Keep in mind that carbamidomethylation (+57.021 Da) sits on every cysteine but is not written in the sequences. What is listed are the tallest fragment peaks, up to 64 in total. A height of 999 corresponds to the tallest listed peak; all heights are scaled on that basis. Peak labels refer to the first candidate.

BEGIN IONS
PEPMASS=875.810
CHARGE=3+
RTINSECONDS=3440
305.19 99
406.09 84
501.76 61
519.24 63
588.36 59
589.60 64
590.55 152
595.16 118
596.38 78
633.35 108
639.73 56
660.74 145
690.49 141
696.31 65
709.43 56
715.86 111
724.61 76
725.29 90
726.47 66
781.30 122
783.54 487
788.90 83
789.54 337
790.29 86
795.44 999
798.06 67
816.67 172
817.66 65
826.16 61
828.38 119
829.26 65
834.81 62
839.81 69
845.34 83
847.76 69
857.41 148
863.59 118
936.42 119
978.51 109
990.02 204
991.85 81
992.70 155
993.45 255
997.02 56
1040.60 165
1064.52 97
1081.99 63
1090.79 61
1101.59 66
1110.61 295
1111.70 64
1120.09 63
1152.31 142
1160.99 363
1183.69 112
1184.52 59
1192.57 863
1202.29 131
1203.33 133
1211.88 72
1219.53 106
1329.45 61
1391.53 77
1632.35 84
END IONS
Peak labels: 305.19 y(3)+ +TGK; 406.09 y(4)+ +T; 519.24 y(5)+ +L; 633.35 y(6)+ +N; 690.49 y(7)+ +G; 789.54 y(8)+ +V; 936.42 y(9)+ +M[Oxidation]; 993.45 y(10)+ +G; 1064.52 y(11)+ +A; 589.60 y(12)++ +L; 788.90 y(17)++; 1192.57 y(28)++; 709.43 b(10)+; 992.70 b(13)+ +ALV; 1219.53 b(16)+ +GAV; 725.29 b(19)++ +GTA; 997.02 b(25)++; 1110.61 b(27)++ +NL; 1160.99 b(28)++ +T; 1211.88 b(29)++ +T; 1183.69 y(28)-H2O++; 1101.59 b(27)-H2O++; 1152.31 b(28)-H2O++
Suggested sequence: AAVPGGGGAAALVGAVGTALAGM[Oxidation]VGNLTTGK - 99%
PTMs: oxidation on M23
Theoretical neutral mass: 2624.3956 Da
Matched intensity: 43%
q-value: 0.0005
Measured neutral mass: 2624.408 Da

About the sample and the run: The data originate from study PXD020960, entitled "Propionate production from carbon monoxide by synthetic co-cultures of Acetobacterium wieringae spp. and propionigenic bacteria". The study's record names Acetobacterium wieringae and Anaerotignum neopropionicum DSM 3847. Sample conditions: strain: Acetobacterium wieringae strain JM + Anaerotignum neopropionicum DSM 3847; material: cell pellet; treatment: carbon monoxide with 20 mM acetate; medium: basal medium with 1 mM formate, 0.1 g/L yeast extract, 20 mM acetate, CO/N2/CO2 (50:30:20) headspace; time: day 15; extract: SDS lysate, in-gel trypsin digest; fraction: gel slice 3. Protein digestion was performed with trypsin. The spectra come from LTQ Orbitrap, and fragmentation was by CID. Fragment m/z values are accurate only to about 0.5.